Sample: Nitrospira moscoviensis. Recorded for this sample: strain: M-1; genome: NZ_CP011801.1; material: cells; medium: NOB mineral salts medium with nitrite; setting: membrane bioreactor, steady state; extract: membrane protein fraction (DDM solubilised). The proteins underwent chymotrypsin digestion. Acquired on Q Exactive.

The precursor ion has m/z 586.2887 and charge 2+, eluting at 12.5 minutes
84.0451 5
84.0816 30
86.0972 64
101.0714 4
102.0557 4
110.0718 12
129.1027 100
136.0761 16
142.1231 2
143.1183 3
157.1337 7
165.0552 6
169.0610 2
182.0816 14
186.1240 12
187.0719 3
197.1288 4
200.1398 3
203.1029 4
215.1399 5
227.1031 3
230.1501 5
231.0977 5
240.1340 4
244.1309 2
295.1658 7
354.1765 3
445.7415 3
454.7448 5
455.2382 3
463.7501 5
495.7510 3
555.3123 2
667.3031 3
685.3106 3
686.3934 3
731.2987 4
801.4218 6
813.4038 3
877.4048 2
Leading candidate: [Formyl]-TGGKM[Oxidation]ETKLY (low)
Measured neutral mass: 1170.563 Da
Explained peaks: immonium E-H2O = 84.05, immonium K-NH3 = 84.08, immonium L/I = 86.10, a1 = 102.06, immonium Y = 136.08, b2-H2O = 169.06, y1 = 182.08, b2 = 187.07, y2 = 295.17, b4-H2O = 354.18, b9++ = 495.75, b7-H2O = 731.30, b8 = 877.40